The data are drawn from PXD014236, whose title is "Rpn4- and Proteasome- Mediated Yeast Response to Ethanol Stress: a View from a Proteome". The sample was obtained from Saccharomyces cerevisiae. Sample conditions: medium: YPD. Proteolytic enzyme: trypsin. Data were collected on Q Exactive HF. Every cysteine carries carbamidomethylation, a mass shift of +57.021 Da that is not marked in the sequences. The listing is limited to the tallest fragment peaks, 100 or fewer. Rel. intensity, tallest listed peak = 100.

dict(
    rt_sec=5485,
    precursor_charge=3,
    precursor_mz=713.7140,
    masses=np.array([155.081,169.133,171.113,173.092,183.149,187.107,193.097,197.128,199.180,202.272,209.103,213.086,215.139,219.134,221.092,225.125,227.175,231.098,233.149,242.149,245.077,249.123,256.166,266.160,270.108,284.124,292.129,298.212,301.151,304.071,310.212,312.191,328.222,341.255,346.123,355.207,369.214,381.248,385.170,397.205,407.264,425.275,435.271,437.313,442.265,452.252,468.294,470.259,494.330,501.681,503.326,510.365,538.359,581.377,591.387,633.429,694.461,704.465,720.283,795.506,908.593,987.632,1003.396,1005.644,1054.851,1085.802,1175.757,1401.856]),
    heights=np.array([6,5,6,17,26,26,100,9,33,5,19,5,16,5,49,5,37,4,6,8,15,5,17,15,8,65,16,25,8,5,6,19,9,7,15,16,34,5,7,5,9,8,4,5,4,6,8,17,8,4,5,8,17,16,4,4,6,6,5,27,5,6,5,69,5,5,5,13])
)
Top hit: GYATDETPEGLPLTILLAHK - very strong
Modifications: none
Elemental formula: C97H155N23O31
Mass error: -2.7 ppm
Explained intensity: 57%
Backbone bonds with an ion: 11 of 19
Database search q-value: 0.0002
Measured neutral mass: 2138.120 Da
Specificity: one end was not made by the enzyme
Stretches of unproven order: G1-Y2, T4-T7, P8-E9, G10-L11, A18-K20
Assignments: 355.207 y3, 468.294 y4, 581.377 y5, 694.461 y6, 795.506 y7, 908.593 y8, 1005.644 y9, 503.326 y9^2, 1175.757 y11, 1401.856 y13, 221.092 b2, 292.129 b3, 266.160 y2-18, 987.632 y9-18, 720.283 b7-18, 1003.396 b10-18, 193.097 a2, 284.124 internal PEG, 298.212 internal LLA, 310.212 internal LTI-18, 312.191 internal PLT, 328.222 internal LTI, 346.123 internal TDE, 381.248 internal GLPL, 385.170 internal TPEG, 397.205 internal PEGL, 425.275 internal LPLT, 435.271 internal LLAH, 538.359 internal PLTIL